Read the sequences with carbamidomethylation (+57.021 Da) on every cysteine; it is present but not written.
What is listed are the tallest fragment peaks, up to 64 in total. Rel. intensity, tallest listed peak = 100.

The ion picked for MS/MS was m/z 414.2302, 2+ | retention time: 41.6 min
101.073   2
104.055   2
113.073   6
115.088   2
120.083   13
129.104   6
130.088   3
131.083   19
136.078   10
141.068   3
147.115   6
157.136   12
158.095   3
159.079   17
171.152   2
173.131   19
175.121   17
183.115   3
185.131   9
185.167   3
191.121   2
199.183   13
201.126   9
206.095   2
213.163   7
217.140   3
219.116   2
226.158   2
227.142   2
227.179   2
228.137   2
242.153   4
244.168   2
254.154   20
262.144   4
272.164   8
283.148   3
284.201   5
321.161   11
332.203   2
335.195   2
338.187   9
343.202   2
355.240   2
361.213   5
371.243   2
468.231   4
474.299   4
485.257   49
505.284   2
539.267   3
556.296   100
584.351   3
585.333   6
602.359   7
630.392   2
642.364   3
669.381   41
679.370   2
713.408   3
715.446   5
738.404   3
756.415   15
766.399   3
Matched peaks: 175.121 is y1 +R; 338.187 is y2 +Y; 485.257 is y3 +F; 556.296 is y4 +A; 669.381 is y5 +L; 335.195 is y5++; 756.415 is y6 +S; 159.079 is b2 +AS; 272.164 is b3 +L; 343.202 is b4 +A; 158.095 is y1-NH3; 321.161 is y2-NH3; 468.231 is y3-NH3; 539.267 is y4-NH3; 738.404 is y6-H2O; 141.068 is b2-H2O; 254.154 is b3-H2O; 131.083 is a2; 244.168 is a3; 157.136 is internal LA-CO; 173.131 is internal SL-CO; 183.115 is internal SL-H2O; 185.131 is internal LA; 191.121 is internal AF-CO; 201.126 is internal SL; 219.116 is internal AF; 332.203 is internal LAF; 120.083 is imm. F; 136.078 is imm. Y
Sequences that fit:
1. ASLAFYR - high, 99%
Mods: none | Formula: C39H58N10O10 | Matched intensity: 76% | Protein match: Glyoxalase (BTBSAS_50137, A0A1D2KG62) | Location: 15-21 | Observed mass: 826.446 Da
Apparently also in the isolation window: LLQIVDK/2 at m/z 414.77, with 147.115 is y1; 227.179 is b2; 262.144 is y2; 355.240 is b3; 361.213 is y3; 474.299 is y4; 602.359 is y5; 715.446 is y6

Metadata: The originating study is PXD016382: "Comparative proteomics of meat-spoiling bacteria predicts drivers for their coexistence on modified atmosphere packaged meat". Sample details: material: bacterial cells; medium: meat simulation medium; time: exponential growth phase. Digestion of the proteins employed trypsin. Spectra from Q Exactive HF-X, fragmentation method HCD.